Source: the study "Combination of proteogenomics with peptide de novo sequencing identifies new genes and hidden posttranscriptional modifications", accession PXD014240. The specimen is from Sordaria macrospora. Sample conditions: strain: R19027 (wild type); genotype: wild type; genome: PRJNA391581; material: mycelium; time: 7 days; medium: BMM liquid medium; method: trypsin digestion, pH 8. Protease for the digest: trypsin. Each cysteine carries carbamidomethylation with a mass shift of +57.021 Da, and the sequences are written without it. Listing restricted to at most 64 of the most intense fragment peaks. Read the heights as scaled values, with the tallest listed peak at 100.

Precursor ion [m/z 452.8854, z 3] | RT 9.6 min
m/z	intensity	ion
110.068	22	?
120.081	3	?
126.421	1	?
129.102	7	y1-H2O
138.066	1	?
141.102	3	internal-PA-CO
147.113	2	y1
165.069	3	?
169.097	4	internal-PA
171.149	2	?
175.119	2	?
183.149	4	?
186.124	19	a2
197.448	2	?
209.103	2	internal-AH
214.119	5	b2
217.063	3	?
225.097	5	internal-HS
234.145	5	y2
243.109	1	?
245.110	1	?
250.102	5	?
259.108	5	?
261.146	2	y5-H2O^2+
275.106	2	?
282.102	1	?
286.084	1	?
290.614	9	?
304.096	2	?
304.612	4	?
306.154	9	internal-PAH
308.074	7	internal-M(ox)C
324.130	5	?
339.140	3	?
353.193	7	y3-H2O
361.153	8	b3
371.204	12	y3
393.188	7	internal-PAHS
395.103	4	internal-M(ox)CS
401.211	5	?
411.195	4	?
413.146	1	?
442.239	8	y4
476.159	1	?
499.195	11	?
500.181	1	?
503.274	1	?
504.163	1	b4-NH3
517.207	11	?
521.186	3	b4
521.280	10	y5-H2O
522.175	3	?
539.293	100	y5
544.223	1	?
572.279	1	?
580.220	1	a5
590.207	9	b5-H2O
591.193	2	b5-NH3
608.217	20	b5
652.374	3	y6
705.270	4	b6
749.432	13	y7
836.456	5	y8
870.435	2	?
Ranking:
  NVM(ox)CSPLPAHSK, 99%
PTMs: oxidation on M3
Formula: C56H93N17O18S2
Calculated monoisotopic mass: 1355.6326 Da
Error: +1.3 ppm
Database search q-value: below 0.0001
Species: Sordaria macrospora
Precursor neutral mass: 1355.634 Da
Order taken from the database: N1-V2